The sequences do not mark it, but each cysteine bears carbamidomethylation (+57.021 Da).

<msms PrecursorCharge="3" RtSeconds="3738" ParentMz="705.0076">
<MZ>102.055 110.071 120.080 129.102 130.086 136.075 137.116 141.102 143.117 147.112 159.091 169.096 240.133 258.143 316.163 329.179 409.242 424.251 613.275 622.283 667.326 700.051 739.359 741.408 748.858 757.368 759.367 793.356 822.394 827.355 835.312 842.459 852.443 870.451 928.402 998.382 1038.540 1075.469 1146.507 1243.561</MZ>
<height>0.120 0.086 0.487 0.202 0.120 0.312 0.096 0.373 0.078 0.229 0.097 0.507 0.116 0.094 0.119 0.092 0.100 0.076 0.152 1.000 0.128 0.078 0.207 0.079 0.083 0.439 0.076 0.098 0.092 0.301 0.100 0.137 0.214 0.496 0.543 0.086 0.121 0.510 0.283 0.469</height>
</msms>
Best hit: EKAIEEGIPAFTCEEYVK
ID confidence: firm
Theoretical neutral mass: 2112.0085 Da; Error: -3.6 ppm; Matched intensity: 88%; Bond coverage: 11 of 17; Protein's organism: Homo sapiens; Order not shown by the fragments: E1-K2, I4-G7, Y16-V17
Ion assignments:
ion	m/z
y10++	622.283
y7+	928.402
y8+	1075.469
int PA	169.096
b8+	870.451
imm F	120.080
y10+	1243.561
b7+	757.368
int PA-CO	141.102
imm Y	136.075
y6+	827.355
y9+	1146.507
y1+	147.112
b8-H2O+	852.443
b7-H2O+	739.359
y1-H2O+	129.102
y10-H2O++	613.275
a8+	842.459
y5+	667.326
b10+	1038.540
a1+	102.055
y1-NH3+	130.086
int PAF	316.163
b2-H2O+	240.133
y3+	409.242
b2+	258.143
b3+	329.179
b4-H2O+	424.251

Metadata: Sample organism: Homo sapiens. Conditions of this sample: extract: whole proteome; method: triplex SILAC (light/medium/heavy), basic reversed-phase fractionation, Q Exactive; silac mix: light lenalidomide 1 uM, medium lenalidomide 10 uM, heavy DMSO; fraction: 19. Proteins were digested with trypsin. Fragmented using HCD.